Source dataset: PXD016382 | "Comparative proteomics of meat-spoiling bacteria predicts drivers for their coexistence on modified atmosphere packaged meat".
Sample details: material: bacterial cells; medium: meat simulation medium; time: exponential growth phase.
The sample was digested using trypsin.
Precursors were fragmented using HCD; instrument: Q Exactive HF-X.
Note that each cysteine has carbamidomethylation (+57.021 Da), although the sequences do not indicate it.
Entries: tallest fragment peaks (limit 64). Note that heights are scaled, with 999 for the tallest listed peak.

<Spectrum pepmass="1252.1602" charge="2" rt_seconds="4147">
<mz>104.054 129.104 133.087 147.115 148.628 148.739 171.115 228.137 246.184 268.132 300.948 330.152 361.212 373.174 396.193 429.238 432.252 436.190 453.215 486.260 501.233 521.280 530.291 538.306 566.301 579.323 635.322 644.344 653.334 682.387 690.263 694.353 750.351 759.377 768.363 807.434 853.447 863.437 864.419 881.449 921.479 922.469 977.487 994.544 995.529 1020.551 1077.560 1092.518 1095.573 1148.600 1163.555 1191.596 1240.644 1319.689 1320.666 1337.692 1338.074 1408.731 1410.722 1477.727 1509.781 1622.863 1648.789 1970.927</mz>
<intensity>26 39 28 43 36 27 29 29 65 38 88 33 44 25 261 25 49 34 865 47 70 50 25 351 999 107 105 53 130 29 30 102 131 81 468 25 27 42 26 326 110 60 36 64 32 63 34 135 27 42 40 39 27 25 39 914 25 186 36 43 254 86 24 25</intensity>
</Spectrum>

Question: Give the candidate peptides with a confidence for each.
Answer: (-17.03)-QGVQGISDLITAPGYVNLDFADVK
How sure: confident
Other possibilities: none found

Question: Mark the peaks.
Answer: [(147.12, "y1"), (246.18, "y2"), (361.21, "y3"), (432.25, "y4"), (579.32, "y5"), (694.35, "y6"), (807.43, "y7"), (921.48, "y8"), (1020.55, "y9"), (1240.64, "y11"), (1337.69, "y12"), (1408.73, "y13"), (1509.78, "y14"), (1622.86, "y15"), (268.13, "b3"), (396.19, "b4"), (453.22, "b5"), (566.30, "b6"), (653.33, "b7"), (768.36, "b8"), (881.45, "b9"), (129.10, "y1-H2O"), (1319.69, "y12-H2O"), (1320.67, "y12-NH3"), (436.19, "b5-NH3"), (635.32, "b7-H2O"), (750.35, "b8-H2O"), (863.44, "b9-H2O"), (864.42, "b9-NH3"), (538.31, "a6"), (171.12, "int. GI"), (228.14, "int. VQ"), (373.17, "int. GISD"), (429.24, "int. ISDL"), (644.34, "int. PGYVNL")]

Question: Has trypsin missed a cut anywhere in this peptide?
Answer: The peptide contains none.

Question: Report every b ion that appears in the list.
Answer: b3, b4, b5, b6, b7, b8 and b9.

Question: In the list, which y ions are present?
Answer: y1, y2, y3, y4, y5, y6, y7, y8, y9, y11, y12, y13, y14 and y15.